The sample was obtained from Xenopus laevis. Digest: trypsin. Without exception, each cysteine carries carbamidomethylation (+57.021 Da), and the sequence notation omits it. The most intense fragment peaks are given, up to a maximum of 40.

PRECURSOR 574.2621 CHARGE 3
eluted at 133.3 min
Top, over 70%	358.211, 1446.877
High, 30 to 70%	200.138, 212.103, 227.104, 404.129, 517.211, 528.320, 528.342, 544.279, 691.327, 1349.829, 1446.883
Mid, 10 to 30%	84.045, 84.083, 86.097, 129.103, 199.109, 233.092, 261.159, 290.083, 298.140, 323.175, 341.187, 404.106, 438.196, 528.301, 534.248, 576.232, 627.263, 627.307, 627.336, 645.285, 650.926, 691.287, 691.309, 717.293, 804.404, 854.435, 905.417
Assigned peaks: y3 358.211, b3 404.129, b4 517.211, y5 544.279, imm L/I 86.097, b2 290.083, y6 691.309, y3-NH3 341.187, b5 645.285, imm E-H2O 84.045, b5-H2O 627.263, imm K-NH3 84.083, y2 261.159, y7 804.404, y1-H2O 129.103, y8-CH4SO 854.435
ID: CENIQASNIM(+15.99)ADPNK, probability 99%
Formula: C68H113N21O27S2
Monoisotopic mass: 1719.7556 Da
Intensity explained: 40%
Backbone bonds with an ion: 9 of 14
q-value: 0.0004
From protein: LOC398743 protein (upk3a.L, Q75W53)
Residues: 103-117
Protein's organism: Xenopus laevis
Precursor neutral mass: 1719.764 Da
Residues the ladder does not order: C1-E2, A6-N8, A11-D12, N14-K15